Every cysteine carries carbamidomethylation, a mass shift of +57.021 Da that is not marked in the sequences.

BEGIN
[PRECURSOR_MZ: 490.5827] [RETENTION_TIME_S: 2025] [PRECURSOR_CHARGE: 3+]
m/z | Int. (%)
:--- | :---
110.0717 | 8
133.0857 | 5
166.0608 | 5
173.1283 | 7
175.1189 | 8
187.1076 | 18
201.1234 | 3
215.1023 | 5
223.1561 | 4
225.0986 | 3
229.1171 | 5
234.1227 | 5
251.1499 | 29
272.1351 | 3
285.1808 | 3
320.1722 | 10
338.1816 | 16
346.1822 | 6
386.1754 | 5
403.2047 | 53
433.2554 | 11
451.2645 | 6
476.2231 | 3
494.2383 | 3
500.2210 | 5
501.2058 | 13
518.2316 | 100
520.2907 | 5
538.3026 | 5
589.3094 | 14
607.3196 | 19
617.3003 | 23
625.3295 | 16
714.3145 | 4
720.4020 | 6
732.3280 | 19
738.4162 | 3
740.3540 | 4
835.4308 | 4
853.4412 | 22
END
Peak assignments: y1 (175.1189); y3 (346.1822); y4 (403.2047); y5 (518.2316); y6 (617.3003); y7 (732.3280); b2 (251.1499); b3 (338.1816); b4 (451.2645); b5 (538.3026); b6 (625.3295); b7 (738.4162); b8 (853.4412); y2-17 (272.1351); y4-17 (386.1754); y5-17 (501.2058); y7-18 (714.3145); b3-18 (320.1722); b4-18 (433.2554); b5-18 (520.2907); b6-18 (607.3196); b7-18 (720.4020); b8-18 (835.4308); a2 (223.1561); internal SI-28 (173.1283); internal DV-28 (187.1076); internal SI (201.1234); internal DV (215.1023); internal HS (225.0986); internal ID (229.1171); H immonium (110.0717)
Candidates:
- LHSISSIDVN(+0.98)GGNR: 99%
Elemental formula: C60H100N20O23
Theoretical neutral mass: 1468.7270 Da
Mass error: -0.5 ppm
Bond coverage: 11 of 13
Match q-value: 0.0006
Protein: Low-density lipoprotein receptor (LDLR, P01130)
Position in protein: 582-595
Taxon: Homo sapiens

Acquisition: The biological material was derived from Homo sapiens. Enzymatic digestion was performed using trypsin. The fragmentation method was HCD, and the measurements were made on Q Exactive.